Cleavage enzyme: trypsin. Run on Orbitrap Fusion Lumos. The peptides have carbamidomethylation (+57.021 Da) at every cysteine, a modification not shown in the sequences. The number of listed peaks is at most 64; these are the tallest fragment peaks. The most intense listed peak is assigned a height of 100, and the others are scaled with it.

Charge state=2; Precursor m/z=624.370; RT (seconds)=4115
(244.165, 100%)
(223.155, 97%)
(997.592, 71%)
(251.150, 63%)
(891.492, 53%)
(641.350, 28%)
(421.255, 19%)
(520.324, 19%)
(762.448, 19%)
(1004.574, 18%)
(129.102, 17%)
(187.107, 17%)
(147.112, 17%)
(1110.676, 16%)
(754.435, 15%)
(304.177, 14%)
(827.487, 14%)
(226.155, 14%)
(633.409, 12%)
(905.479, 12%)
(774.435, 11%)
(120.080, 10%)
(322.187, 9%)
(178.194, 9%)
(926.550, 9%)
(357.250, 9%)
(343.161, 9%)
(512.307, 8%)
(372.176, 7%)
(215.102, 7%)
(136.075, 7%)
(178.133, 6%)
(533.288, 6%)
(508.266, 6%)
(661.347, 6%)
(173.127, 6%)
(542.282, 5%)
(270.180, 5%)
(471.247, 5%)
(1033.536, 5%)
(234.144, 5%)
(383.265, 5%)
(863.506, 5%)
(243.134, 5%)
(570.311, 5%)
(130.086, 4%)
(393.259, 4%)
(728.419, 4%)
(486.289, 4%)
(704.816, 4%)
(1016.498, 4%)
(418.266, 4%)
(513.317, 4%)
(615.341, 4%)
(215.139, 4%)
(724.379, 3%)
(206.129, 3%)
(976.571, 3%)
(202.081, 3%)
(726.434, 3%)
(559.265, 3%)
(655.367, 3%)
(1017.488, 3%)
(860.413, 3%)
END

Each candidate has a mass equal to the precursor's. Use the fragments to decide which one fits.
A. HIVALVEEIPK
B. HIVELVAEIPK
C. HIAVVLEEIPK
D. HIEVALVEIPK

Candidate C. The b and y ions that match come to 14 for A, 10 for B, 17 for C and 10 for D.

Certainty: 99%
Fragment assignments: 129.102 y1-H2O; 130.086 y1-NH3; 147.112 y1; 215.139 internal-LE-CO; 223.155 a2; 226.155 y2-H2O; 243.134 internal-LE; 244.165 y2; 251.150 b2; 270.180 internal-AVV; 304.177 b3-H2O; 322.187 b3; 357.250 y3; 372.176 internal-LEE; 383.265 internal-IAVV; 393.259 a4; 421.255 b4; 471.247 internal-VLEE; 486.289 y4; 520.324 b5; 633.409 b6; 728.419 y6; 762.448 b7; 827.487 y7; 891.492 b8; 926.550 y8; 997.592 y9; 1004.574 b9; 1110.676 y10